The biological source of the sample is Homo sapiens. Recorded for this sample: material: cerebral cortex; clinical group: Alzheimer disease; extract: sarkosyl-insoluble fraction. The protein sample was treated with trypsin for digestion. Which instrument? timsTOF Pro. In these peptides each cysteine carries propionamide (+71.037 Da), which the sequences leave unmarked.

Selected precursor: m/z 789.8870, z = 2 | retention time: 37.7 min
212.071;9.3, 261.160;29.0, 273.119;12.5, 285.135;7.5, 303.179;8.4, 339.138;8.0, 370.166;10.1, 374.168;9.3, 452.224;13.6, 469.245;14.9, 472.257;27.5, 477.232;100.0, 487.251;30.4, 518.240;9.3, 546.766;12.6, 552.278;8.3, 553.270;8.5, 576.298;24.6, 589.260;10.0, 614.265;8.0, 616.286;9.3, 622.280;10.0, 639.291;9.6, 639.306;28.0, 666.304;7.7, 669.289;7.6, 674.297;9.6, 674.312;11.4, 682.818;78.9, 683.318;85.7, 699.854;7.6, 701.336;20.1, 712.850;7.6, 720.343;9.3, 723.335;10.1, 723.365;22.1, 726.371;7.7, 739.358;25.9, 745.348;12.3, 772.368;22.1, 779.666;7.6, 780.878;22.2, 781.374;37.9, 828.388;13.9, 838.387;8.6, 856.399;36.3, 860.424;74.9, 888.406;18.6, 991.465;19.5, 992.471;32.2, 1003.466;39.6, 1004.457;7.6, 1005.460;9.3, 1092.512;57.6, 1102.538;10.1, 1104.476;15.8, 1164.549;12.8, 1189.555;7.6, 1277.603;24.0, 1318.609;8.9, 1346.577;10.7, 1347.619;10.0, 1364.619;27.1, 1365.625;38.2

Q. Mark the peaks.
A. 273.119 -> int. SNA, 285.135 -> int. HF, 374.168 -> int. SNAT, 469.245 -> b5-18, 477.232 -> y4, 487.251 -> b5, 546.766 -> y9(2+), 576.298 -> y5, 639.306 -> y11(2+), 674.297 -> y12-17(2+), 682.818 -> y12(2+), 683.318 -> y12(2+) iso1, 701.336 -> b7-18, 723.365 -> y6, 739.358 -> y13(2+), 780.878 -> p-18(2+), 781.374 -> p-17(2+), 838.387 -> b8-18, 856.399 -> b8, 860.424 -> y7, 991.465 -> y8, 1003.466 -> b9, 1092.512 -> y9, 1102.538 -> b10, 1189.555 -> b11, 1277.603 -> y11, 1318.609 -> b12, 1364.619 -> y12, 1365.625 -> y12 iso1

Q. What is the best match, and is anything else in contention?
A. TLSNATMHFVSENK
Reliability: 99%
Not ruled out: none

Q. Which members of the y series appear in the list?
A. y4, y5, y6, y7, y8, y9, y11, y12 and y13.

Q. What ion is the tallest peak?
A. Ion: y4. m/z: 477.232. Corresponds to the last 4 residues (SENK), charge 1+.